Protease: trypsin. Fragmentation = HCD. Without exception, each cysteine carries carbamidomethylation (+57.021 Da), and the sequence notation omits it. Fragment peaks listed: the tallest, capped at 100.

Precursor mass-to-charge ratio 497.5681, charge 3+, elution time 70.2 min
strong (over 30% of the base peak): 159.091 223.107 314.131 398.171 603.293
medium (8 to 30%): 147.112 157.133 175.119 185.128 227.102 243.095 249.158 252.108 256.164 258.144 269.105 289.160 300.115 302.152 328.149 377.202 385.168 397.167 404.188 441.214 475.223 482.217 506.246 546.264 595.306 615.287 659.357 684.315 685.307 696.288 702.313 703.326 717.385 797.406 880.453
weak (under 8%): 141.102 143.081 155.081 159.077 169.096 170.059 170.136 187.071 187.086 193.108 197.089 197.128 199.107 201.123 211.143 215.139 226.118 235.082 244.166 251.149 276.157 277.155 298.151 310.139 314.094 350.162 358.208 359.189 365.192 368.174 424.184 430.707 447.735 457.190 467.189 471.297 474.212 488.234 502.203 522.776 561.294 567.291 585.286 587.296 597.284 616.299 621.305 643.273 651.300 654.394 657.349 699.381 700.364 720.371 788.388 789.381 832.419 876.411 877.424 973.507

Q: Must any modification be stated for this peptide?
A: No modification to report.

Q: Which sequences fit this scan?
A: SYNHLSWPETEK
Probability correct: 0.99
Other contenders: none

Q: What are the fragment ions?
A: y1 147.11 | immonium W 159.09 | a2 223.11 | b4-NH3^2 243.10 | y2-H2O 258.14 | y2 276.16 | y5^2 302.15 | PET-H2O internal 310.14 | PET internal 328.15 | y3-H2O 359.19 | NHL internal 365.19 | y3 377.20 | PETE internal 457.19 | a4 474.21 | y4-H2O 488.23 | b4 502.20 | y4 506.25 | y5-H2O 585.29 | a5 587.30 | b5-H2O 597.28 | y5 603.29 | b5 615.29 | b6-H2O 684.32 | b6 702.31 | y6 789.38 | y7 876.41

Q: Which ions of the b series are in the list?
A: b4, b5 and b6.

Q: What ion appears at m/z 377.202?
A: At m/z 377.202 the ion is y3, which denotes the last 3 residues (TEK), charge 1+.

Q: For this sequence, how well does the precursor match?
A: Calc. m/z 497.5685, error -0.9 ppm.

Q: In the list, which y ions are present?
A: y1, y2, y3, y4, y5, y6 and y7.